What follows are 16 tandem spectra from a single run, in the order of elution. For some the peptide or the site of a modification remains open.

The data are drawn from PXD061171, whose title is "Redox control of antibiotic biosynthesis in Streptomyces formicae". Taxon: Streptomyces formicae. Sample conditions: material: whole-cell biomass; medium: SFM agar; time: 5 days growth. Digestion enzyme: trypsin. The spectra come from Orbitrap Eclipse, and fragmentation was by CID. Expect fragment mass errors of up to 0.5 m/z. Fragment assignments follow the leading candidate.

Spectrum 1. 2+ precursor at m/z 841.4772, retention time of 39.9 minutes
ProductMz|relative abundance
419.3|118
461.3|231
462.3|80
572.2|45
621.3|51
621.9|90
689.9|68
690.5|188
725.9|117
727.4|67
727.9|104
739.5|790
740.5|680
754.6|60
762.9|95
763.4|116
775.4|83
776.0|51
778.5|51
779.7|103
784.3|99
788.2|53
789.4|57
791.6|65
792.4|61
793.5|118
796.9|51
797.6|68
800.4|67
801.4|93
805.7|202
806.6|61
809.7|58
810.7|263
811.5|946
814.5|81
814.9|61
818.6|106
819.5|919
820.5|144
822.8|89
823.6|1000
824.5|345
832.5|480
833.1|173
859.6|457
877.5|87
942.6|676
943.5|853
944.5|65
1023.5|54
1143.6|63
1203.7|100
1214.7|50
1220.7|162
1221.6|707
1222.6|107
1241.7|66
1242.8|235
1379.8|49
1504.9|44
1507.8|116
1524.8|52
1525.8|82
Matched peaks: nothing assigned
Peptide matches: none found
Precursor neutral mass: 1680.940 Da

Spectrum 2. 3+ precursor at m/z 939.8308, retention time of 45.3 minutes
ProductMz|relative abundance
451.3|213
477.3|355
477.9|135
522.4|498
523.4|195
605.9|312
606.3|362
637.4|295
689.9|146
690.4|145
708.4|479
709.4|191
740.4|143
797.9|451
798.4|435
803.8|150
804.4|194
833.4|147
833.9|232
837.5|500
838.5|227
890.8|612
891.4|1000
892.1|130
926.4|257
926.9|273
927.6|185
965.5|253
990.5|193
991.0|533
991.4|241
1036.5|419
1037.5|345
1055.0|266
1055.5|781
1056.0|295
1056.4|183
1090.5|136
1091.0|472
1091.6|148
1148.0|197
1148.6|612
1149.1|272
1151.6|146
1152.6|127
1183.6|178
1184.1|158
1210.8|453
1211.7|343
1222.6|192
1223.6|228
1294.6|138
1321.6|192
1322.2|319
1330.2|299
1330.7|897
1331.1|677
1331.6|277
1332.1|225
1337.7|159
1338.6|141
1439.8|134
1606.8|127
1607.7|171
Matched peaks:
  451.3 y_1 +K[TMTpro]
  522.4 y_2 +A
  637.4 y_3 +D
  708.4 y_4 +A
  837.5 y_5 +E
  965.5 y_6 +Q
  1036.5 y_7 +A
  1151.6 y_8 +D
  1222.6 y_9 +A
  1337.7 y_10 +D
  1606.8 y_13 +PAT
  803.8 y_13^2+
  477.3 b_3^2+ +[TMTpro]-K[TMTpro]TD
  1210.8 b_5 +EQ
  606.3 b_5^2+
  689.9 b_7^2+ +PA
  740.4 b_8^2+ +T
  797.9 b_9^2+ +D
  833.9 b_10^2+ +A
  891.4 b_11^2+ +D
  926.9 b_12^2+ +A
  991.0 b_13^2+ +Q
  1055.5 b_14^2+ +E
  1091.0 b_15^2+ +A
  1148.6 b_16^2+ +D
  1183.6 b_17^2+ +A
  523.4 y_2 isotope
  709.4 y_4 isotope
  1037.5 y_7 isotope
  1152.6 y_8 isotope
  1211.7 b_5 isotope
  1338.6 y_10 isotope
Peptide matches:
- [TMTpro]-K[TMTpro]TDEQPATDADAQEADAK[TMTpro] picked at isotope +1 99%
Organism: Streptomyces formicae; Precursor neutral mass: 2816.471 Da (M+1 peak)

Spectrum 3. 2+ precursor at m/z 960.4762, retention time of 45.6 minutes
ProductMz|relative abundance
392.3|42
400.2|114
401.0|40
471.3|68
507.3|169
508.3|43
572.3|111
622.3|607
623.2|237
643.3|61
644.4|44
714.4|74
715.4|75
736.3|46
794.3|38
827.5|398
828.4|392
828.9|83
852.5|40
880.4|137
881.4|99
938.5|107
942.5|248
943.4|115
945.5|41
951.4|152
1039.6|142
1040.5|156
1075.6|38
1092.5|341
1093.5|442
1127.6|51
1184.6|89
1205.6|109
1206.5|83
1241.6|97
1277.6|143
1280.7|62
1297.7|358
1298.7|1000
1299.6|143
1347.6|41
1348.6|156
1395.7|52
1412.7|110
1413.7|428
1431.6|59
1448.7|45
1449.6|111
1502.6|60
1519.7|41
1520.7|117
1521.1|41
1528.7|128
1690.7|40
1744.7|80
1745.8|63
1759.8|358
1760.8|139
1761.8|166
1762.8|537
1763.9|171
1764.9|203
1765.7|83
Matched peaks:
  400.2 y_4
  471.3 y_5 +A
  572.3 y_6 +T
  643.3 y_7 +A
  714.4 y_8 +A
  827.5 y_9 +I
  942.5 y_10 +D
  1039.6 y_11 +P
  1297.7 y_15
  1412.7 y_16 +D
  392.3 b_1 +[TMTpro]-S
  507.3 b_2 +D
  622.3 b_3 +D
  736.3 b_5 +GG
  880.4 b_7 +GS
  1092.5 b_9 +PD
  1205.6 b_10 +I
  1347.6 b_12 +AA
  1448.7 b_13 +T
  1519.7 b_14 +A
  1744.7 b_17 +PAG
  1280.7 y_15-NH3
  1395.7 y_16-NH3
  852.5 a_7
  401.0 y_4 isotope
  508.3 b_2 isotope
  623.2 b_3 isotope
  881.4 b_7 isotope
  943.4 y_10 isotope
  1206.5 b_10 isotope
  1745.8 b_17 isotope
Peptide matches:
- [TMTpro]-SDDGGGSPDIAATAPAGR picked at isotope +1 99%
Organism: Streptomyces formicae; Precursor neutral mass: 1918.938 Da (M+1 peak)

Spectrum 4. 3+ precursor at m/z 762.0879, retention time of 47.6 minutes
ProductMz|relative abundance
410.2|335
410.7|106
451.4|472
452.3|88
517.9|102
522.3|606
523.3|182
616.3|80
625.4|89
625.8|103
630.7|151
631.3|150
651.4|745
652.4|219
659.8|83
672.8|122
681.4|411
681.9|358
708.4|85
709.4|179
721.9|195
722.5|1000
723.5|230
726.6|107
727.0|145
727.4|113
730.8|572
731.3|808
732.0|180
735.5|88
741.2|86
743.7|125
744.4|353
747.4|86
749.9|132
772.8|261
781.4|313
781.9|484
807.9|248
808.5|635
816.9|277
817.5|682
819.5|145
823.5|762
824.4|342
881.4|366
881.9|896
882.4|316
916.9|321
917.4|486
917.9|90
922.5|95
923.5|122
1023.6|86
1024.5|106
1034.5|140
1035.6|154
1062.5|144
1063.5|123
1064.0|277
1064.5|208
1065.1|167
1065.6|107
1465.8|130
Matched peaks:
  451.4 y_1 +K[TMTpro]
  522.3 y_2 +A
  651.4 y_3 +E
  722.5 y_4 +A
  823.5 y_5 +T
  922.5 y_6 +V
  1023.6 y_7 +T
  625.8 y_9^2+ +PE
  819.5 b_5
  410.2 b_5^2+
  1034.5 b_8 +AGS
  517.9 b_8^2+
  630.7 b_10^2+ +PE
  681.4 b_11^2+ +T
  731.3 b_12^2+ +V
  781.4 b_13^2+ +T
  881.9 b_15^2+ +AE
  917.4 b_16^2+ +A
  659.8 y_10-H2O^2+
  721.9 b_12-H2O^2+
  616.3 b_3-NH3 or y_9-H2O^2+
  816.9 b_14^2+ or y_14-H2O^2+
  452.3 y_1 isotope
  523.3 y_2 isotope
  652.4 y_3 isotope
  723.5 y_4 isotope
  824.4 y_5 isotope
Peptide matches:
- [TMTpro]-RATADAGSPETVTAEAK[TMTpro] picked at isotope +1 99%
Organism: Streptomyces formicae; Precursor neutral mass: 2283.242 Da (M+1 peak)

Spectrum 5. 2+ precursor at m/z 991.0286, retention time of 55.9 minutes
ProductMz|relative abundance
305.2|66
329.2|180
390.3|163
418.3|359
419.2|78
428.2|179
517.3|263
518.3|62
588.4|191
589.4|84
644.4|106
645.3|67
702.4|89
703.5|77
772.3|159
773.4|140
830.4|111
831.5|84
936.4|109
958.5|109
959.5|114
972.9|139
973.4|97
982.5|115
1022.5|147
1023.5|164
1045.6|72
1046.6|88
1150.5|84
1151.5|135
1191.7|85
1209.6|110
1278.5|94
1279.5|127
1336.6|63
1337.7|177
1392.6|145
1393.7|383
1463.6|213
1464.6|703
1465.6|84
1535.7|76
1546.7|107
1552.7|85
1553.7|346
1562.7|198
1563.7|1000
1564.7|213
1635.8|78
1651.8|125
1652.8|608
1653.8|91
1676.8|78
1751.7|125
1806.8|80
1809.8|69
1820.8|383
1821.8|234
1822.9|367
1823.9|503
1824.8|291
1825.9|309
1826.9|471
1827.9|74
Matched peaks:
  329.2 y_3 +PGR
  428.2 y_4 +V
  644.4 y_6 +SE
  772.3 y_8 +GA
  1022.5 y_10 +SY
  1151.5 y_11 +Q[Deamidated]
  1279.5 y_12 +Q
  1393.7 y_13 +N
  1464.6 y_14 +A
  1563.7 y_15 +V
  418.3 b_1 +[TMTpro]-I
  517.3 b_2 +V
  588.4 b_3 +A
  702.4 b_4 +N
  830.4 b_5 +Q
  959.5 b_6 +Q[Deamidated]
  1046.6 b_7 +S
  1209.6 b_8 +Y
  1337.7 b_10 +GA
  1553.7 b_12 +SE
  1652.8 b_13 +V
  1806.8 b_15 +PG
  1546.7 y_15-NH3
  1191.7 b_8-H2O
  1535.7 b_12-H2O
  1635.8 b_13-NH3
  390.3 a_1
  419.2 b_1 isotope
  518.3 b_2 isotope
  589.4 b_3 isotope
  1465.6 y_14 isotope
  1564.7 y_15 isotope
  1653.8 b_13 isotope
Peptide matches:
- [TMTpro]-IVANQQ[Deamidated]SYGASEVPGR 30%
- [TMTpro]-IVAN[Deamidated]QQSYGASEVPGR 25%
- [TMTpro]-IVANQQSYGASEVPGR picked at isotope +1 20%
- [TMTpro]-IVANQ[Deamidated]QSYGASEVPGR 15%
Either deamidation, or the instrument picked a heavier isotope.
Organism: Streptomyces formicae; Precursor neutral mass: 1980.043 Da

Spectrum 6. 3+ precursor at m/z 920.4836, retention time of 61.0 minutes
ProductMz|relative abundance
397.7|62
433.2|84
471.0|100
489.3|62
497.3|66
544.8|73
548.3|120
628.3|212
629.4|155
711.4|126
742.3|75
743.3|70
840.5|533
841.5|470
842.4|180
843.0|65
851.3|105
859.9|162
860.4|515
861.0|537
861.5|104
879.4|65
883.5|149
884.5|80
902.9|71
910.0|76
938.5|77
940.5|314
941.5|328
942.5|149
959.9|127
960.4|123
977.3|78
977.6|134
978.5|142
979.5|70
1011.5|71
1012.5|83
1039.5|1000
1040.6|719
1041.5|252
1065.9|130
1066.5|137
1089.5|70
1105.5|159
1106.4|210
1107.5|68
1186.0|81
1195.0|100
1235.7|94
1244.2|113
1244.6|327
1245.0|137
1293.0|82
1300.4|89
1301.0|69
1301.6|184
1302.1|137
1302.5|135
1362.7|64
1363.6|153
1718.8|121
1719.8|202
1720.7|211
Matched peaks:
  628.3 y_6
  840.5 y_8 +PD
  977.6 y_9 +H
  489.3 y_9^2+
  1106.4 y_10 +Q[Deamidated]
  1363.6 y_13 +GTV
  1719.8 y_16 +PVC[Carbamidomethyl]
  860.4 y_16^2+
  910.0 y_17^2+ +V
  938.5 y_18^2+ +G
  548.3 b_3 +[TMTpro]-TAA
  711.4 b_4 +Y
  883.5 b_6 +TA
  940.5 b_7 +G
  1039.5 b_8 +V
  1235.7 b_10 +PV
  959.9 b_16^2+
  1066.5 b_18^2+ +PD
  1195.0 b_21^2+ +GTV
  1244.6 b_22^2+ +V
  1293.0 b_23^2+ +P
  1089.5 y_10-NH3
  1011.5 a_8
  1186.0 b_21-NH3^2+ or b_21-H2O^2+
  884.5 b_6 isotope
  1040.6 b_8 isotope
  1107.5 y_10 isotope
  1720.7 y_16 isotope
Peptide matches:
- [TMTpro]-TAAYTAGVPVC[Carbamidomethyl]GTVQ[Deamidated]HPDGTVVPR picked at isotope +1 75%
- [TMTpro]-TAAYTAGVPVC[Carbamidomethyl]GTVQHPDGTVVPR picked at isotope +2 15%
Either deamidation, or the instrument picked a heavier isotope.
Organism: Streptomyces formicae; Precursor neutral mass: 2758.429 Da (M+1 peak)

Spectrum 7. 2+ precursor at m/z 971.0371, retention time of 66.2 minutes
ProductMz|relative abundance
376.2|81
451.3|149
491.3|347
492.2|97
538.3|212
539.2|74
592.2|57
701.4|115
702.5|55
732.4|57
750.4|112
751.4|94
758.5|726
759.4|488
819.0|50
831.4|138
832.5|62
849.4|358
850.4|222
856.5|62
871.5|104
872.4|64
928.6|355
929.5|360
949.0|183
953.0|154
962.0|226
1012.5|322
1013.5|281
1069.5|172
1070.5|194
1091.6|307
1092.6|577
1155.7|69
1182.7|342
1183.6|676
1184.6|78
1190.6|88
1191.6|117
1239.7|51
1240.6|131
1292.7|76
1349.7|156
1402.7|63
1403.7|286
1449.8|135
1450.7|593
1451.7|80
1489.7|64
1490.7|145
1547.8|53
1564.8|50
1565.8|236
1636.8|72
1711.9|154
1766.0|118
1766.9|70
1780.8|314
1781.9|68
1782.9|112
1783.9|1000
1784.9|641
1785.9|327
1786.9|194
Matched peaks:
  451.3 y_1 +K[TMTpro]
  538.3 y_2 +S
  701.4 y_3 +Y
  758.5 y_4 +G
  871.5 y_5 +I
  928.6 y_6 +G
  1091.6 y_7 +Y
  1190.6 y_8 +V
  1449.8 y_11 +TGT
  1564.8 y_12 +D
  376.2 b_1 +[TMTpro]-A
  491.3 b_2 +D
  592.2 b_3 +T
  750.4 b_5 +GT
  849.4 b_6 +V
  1012.5 b_7 +Y
  1069.5 b_8 +G
  1182.7 b_9 +I
  1239.7 b_10 +G
  1402.7 b_11 +Y
  1489.7 b_12 +S
  1547.8 y_12-NH3
  732.4 b_5-H2O
  831.4 b_6-H2O
  492.2 b_2 isotope
  539.2 y_2 isotope
  702.5 y_3 isotope
  850.4 b_6 isotope
  872.4 y_5 isotope
Peptide matches:
- [TMTpro]-ADTGTVYGIGYSK[TMTpro] picked at isotope +1 99%
Organism: Streptomyces formicae; Precursor neutral mass: 1940.060 Da (M+1 peak)

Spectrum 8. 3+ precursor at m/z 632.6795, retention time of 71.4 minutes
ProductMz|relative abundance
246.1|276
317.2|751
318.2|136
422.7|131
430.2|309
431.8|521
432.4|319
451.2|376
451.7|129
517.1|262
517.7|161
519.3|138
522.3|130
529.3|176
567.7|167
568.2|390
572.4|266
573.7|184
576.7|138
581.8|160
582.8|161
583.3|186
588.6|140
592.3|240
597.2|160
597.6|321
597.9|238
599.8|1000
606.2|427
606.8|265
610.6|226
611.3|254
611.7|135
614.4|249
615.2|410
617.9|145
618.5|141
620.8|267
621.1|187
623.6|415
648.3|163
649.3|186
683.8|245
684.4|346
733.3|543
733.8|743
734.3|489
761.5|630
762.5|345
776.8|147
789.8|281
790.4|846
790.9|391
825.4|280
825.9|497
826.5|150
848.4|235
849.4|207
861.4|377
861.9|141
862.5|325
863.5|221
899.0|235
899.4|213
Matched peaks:
  246.1 y_2 +AR
  317.2 y_3 +A
  430.2 y_4 +L
  529.3 y_5 +V
  848.4 y_8 +DGM[Oxidation]
  517.1 y_10^2+ +GQ
  568.2 y_11^2+ +T
  519.3 b_2 +[TMTpro]-LT
  648.3 b_3 +E
  761.5 b_4 +I
  581.8 b_8^2+
  610.6 b_9^2+ +G
  683.8 b_10^2+ +M[Oxidation]
  733.8 b_11^2+ +V
  790.4 b_12^2+ +L
  825.4 b_13^2+ +A
  861.4 b_14^2+ +A
  762.5 b_4 isotope
Peptide matches:
- [TMTpro]-LTEITGQDGM[Oxidation]VLAAR picked at isotope +1 98%
Organism: Streptomyces formicae; Precursor neutral mass: 1895.017 Da (M+1 peak)

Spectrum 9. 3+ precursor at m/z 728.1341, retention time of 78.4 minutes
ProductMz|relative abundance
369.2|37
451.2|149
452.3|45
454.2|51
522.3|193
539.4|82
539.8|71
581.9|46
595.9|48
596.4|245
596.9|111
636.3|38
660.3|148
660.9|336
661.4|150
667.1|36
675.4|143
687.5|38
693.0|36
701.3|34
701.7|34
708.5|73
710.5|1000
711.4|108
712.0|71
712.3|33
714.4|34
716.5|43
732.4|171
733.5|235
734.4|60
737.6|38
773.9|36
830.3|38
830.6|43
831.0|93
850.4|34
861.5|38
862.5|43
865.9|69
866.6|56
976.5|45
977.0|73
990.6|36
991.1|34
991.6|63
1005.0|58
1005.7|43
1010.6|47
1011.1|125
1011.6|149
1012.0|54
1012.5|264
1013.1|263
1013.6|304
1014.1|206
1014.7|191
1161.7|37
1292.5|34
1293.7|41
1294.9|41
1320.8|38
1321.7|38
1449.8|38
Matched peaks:
  451.2 y_1 +K[TMTpro]
  522.3 y_2 +A
  732.4 y_4 +PL
  861.5 y_5 +E
  990.6 y_6 +E
  737.6 b_1 +[TMTpro]-K[TMTpro]
  850.4 b_2 +L
  454.2 b_3^2+ +G
  539.4 b_5^2+ +LG
  596.4 b_6^2+ +L
  660.9 b_7^2+ +E
  830.3 b_10^2+ +EPL
  452.3 y_1 isotope
Peptide matches:
- [TMTpro]-K[TMTpro]LGLGLEEPLAK[TMTpro] picked at isotope +2 90%
Organism: Streptomyces formicae; Precursor neutral mass: 2181.380 Da (M+2 peak)

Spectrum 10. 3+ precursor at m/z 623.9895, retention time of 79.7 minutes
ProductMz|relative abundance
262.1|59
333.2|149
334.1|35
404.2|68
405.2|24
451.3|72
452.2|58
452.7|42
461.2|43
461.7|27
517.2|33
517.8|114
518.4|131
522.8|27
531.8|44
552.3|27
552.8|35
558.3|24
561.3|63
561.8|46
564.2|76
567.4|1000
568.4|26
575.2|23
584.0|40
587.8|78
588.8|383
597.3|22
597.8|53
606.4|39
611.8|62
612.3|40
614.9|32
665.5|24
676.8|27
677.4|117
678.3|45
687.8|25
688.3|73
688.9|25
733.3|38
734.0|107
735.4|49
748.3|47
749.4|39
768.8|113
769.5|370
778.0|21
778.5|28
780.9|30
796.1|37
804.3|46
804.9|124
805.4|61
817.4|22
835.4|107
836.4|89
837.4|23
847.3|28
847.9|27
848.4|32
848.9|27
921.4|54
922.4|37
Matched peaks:
  262.1 y_2 +SR
  333.2 y_3 +A
  404.2 y_4 +A
  517.2 y_5 +L
  677.4 y_6 +C[Carbamidomethyl]
  748.3 y_7 +A
  835.4 y_8 +S
  567.4 y_10^2+ +WL
  735.4 b_4
  921.4 b_5 +W
  517.8 b_6^2+ +L
  768.8 b_11^2+
  804.9 b_12^2+ +A
  606.4 a_3
  405.2 y_4 isotope
  678.3 y_6 isotope
  922.4 b_5 isotope
Peptide matches:
- [TMTpro]-EEATWLSAC[Carbamidomethyl]LAASR picked at isotope +1 99%
Organism: Streptomyces formicae; Precursor neutral mass: 1868.947 Da (M+1 peak)

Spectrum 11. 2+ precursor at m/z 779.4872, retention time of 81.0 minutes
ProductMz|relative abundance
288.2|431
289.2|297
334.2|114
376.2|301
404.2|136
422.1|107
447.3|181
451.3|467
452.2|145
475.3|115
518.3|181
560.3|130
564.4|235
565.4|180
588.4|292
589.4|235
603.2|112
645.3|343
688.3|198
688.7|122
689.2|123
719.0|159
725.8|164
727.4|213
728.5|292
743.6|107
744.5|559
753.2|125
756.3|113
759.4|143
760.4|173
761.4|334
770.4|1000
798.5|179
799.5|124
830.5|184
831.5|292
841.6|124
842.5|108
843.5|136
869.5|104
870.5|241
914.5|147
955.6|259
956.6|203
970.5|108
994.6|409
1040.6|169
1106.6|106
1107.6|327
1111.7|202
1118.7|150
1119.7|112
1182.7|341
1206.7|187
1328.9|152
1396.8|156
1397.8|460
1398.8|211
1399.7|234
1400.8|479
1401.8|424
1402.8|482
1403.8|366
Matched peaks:
  451.3 y_1 +K[TMTpro]
  564.4 y_2 +L
  727.4 y_3 +Y
  798.5 y_4 +A
  869.5 y_5 +A
  376.2 b_1 +[TMTpro]-A
  447.3 b_2 +A
  518.3 b_3 +A
  688.3 b_5 +GL
  759.4 b_6 +A
  830.5 b_7 +A
  1106.6 b_9 +YL
  770.4 precursor-H2O^2+
  452.2 y_1 isotope
Peptide matches:
- [TMTpro]-AAAGLAAYLK[TMTpro] picked at isotope +1 99%
Precursor neutral mass: 1556.960 Da (M+1 peak)

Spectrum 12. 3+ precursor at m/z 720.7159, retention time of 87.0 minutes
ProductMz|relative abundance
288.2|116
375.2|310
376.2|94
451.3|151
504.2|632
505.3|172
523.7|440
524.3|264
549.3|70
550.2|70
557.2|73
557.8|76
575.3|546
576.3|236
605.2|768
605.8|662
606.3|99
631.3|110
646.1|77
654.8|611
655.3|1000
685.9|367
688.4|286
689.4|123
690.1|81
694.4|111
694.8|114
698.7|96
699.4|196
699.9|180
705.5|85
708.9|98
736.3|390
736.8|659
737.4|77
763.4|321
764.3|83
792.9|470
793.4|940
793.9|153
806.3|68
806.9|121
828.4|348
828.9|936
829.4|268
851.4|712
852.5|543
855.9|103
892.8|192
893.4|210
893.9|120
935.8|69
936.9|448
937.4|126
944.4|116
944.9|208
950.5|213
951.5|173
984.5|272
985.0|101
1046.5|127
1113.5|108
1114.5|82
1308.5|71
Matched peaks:
  288.2 y_2 +IR
  375.2 y_3 +S
  504.2 y_4 +E
  575.3 y_5 +A
  688.4 y_6 +L
  851.4 y_7 +Y
  950.5 y_8 +V
  1113.5 y_9 +Y
  557.8 y_9^2+
  698.7 y_12^2+ +PDA
  763.4 b_5
  1046.5 b_8 +PDA
  523.7 b_8^2+
  605.2 b_9^2+ +Y
  1308.5 b_10 +V
  654.8 b_10^2+
  736.8 b_11^2+ +Y
  793.4 b_12^2+ +L
  828.9 b_13^2+ +A
  893.4 b_14^2+ +E
  936.9 b_15^2+ +S
  631.3 b_4-H2O
  646.1 b_10-H2O^2+
  505.3 y_4 isotope
  576.3 y_5 isotope
  689.4 y_6 isotope
  764.3 b_5 isotope
  1114.5 y_9 isotope
Peptide matches:
- [TMTpro]-AVSSNPDAYVYLAESIR picked at isotope +1 99%
Organism: Streptomyces formicae; Precursor neutral mass: 2159.126 Da (M+1 peak)

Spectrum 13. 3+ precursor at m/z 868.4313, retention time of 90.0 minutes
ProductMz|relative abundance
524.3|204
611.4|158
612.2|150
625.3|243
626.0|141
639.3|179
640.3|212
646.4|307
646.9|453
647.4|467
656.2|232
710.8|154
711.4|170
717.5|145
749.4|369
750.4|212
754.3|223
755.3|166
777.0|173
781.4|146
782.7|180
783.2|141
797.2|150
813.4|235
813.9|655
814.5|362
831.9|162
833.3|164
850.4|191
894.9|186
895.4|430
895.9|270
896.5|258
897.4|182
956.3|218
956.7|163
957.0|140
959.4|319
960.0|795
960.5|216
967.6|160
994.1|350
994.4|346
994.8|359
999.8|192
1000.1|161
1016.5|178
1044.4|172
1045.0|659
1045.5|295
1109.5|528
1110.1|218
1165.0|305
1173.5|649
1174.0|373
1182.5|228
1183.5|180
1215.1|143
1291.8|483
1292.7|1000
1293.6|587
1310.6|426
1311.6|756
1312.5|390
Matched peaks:
  524.3 y_4
  639.3 y_5 +D
  754.3 y_6 +D
  1291.8 y_11
  646.4 y_11^2+
  710.8 y_13^2+ +GA
  749.4 b_4
  1182.5 b_8
  1310.6 b_10 +GA
  656.2 b_10^2+
  850.4 y_7-NH3
  750.4 b_4 isotope
  1183.5 b_8 isotope
Peptide matches:
- [TMTpro]-VDDDFNGDGAPDLVLDDLVHR picked at isotope +2 80%
- none of these 20%
Precursor neutral mass: 2602.272 Da (M+2 peak)

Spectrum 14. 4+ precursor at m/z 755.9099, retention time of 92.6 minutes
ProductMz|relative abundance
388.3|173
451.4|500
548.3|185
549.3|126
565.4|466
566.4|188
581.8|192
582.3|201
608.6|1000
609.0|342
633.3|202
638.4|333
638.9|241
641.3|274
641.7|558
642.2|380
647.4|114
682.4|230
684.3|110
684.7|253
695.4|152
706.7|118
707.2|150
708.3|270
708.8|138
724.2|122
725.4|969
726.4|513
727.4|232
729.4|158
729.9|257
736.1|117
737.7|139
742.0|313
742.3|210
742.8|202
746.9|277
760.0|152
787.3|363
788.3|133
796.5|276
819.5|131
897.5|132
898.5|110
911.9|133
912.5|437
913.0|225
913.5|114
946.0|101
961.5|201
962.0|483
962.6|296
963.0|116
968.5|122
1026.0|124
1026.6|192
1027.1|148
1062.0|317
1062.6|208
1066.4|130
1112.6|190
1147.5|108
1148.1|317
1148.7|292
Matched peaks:
  451.4 y_1 +K[TMTpro]
  565.4 y_2 +N
  725.4 y_3 +C[Carbamidomethyl]
  796.5 y_4 +A
  897.5 y_5 +T
  968.5 y_6 +A
  787.3 b_4
  912.5 b_10^2+
  962.0 b_11^2+ +V
  1026.0 b_12^2+ +E
  1062.0 b_13^2+ +A
  1147.5 b_15^2+ +TA
  566.4 y_2 isotope
  726.4 y_3 isotope
  788.3 b_4 isotope
Peptide matches:
- [TMTpro]-FTSFPDYLDK[TMTpro]VEATAC[Carbamidomethyl]NK[TMTpro] picked at isotope +2 99%
Organism: Streptomyces formicae; Precursor neutral mass: 3019.610 Da (M+2 peak)

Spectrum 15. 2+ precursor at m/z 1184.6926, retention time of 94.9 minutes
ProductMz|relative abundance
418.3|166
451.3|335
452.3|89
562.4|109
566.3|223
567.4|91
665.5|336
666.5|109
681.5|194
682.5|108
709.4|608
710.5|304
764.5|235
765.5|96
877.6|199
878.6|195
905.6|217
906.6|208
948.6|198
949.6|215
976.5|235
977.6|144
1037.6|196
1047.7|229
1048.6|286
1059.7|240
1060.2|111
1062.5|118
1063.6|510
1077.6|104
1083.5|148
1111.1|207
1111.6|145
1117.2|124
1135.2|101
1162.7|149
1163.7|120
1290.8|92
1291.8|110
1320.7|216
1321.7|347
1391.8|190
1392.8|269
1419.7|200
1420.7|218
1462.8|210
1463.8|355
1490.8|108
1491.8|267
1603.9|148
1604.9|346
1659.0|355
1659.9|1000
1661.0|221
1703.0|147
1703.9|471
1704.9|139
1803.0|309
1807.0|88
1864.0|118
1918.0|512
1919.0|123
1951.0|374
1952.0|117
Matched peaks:
  451.3 y_1 +K[TMTpro]
  566.3 y_2 +D
  665.5 y_3 +V
  764.5 y_4 +V
  877.6 y_5 +L
  948.6 y_6 +A
  1047.7 y_7 +V
  1162.7 y_8 +D
  1291.8 y_9 +Q[Deamidated]
  1392.8 y_10 +T
  1463.8 y_11 +A
  1659.9 y_13 +PV
  1807.0 y_14 +F
  1864.0 y_15 +G
  1951.0 y_16 +S
  418.3 b_1 +[TMTpro]-I
  562.4 b_3 +SG
  709.4 b_4 +F
  905.6 b_6 +PV
  976.5 b_7 +A
  1077.6 b_8 +T
  1321.7 b_10 +Q[Deamidated]D
  1420.7 b_11 +V
  1491.8 b_12 +A
  1604.9 b_13 +L
  1703.9 b_14 +V
  1803.0 b_15 +V
  1918.0 b_16 +D
  1059.7 b_8-H2O
  681.5 a_4
  452.3 y_1 isotope
  567.4 y_2 isotope
  666.5 y_3 isotope
  710.5 b_4 isotope
  765.5 y_4 isotope
  977.6 b_7 isotope
  1163.7 y_8 isotope
  1661.0 y_13 isotope
  1704.9 b_14 isotope
  1919.0 b_16 isotope
  1952.0 y_16 isotope
Peptide matches:
- [TMTpro]-ISGFPVATQ[Deamidated]DVALVVDK[TMTpro] 75%
- [TMTpro]-ISGFPVATQDVALVVDK[TMTpro] picked at isotope +1 15%
Either deamidation, or the instrument picked a heavier isotope.
Organism: Streptomyces formicae; Precursor neutral mass: 2367.371 Da

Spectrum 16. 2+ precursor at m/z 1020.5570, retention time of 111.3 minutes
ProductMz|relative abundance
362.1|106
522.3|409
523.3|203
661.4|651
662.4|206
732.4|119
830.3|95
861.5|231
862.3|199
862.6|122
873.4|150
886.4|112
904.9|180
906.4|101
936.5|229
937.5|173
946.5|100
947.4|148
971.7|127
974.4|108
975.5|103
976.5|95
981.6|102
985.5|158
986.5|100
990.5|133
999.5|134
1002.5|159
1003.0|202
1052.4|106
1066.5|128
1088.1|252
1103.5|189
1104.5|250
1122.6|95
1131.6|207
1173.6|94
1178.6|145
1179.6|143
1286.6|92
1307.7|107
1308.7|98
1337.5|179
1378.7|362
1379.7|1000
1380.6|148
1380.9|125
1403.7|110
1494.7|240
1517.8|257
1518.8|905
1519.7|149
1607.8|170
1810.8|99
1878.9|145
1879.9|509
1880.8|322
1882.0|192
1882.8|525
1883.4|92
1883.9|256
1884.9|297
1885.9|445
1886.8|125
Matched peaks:
  522.3 y_4
  936.5 y_8
  1178.6 y_10 +LE
  1307.7 y_11 +E
  1378.7 y_12 +A
  362.1 b_1 +[TMTpro]-G
  661.4 b_4 +ALD
  732.4 b_5 +A
  861.5 b_6 +E
  974.4 b_7 +L
  1103.5 b_8 +E
  1517.8 b_12
  946.5 a_7
  662.4 b_4 isotope
  937.5 y_8 isotope
  1308.7 y_11 isotope
Peptide matches:
- [TMTpro]-GALDAELESLVDYALR picked at isotope +1 80%
- none of these 20%
Precursor neutral mass: 2039.099 Da (M+1 peak)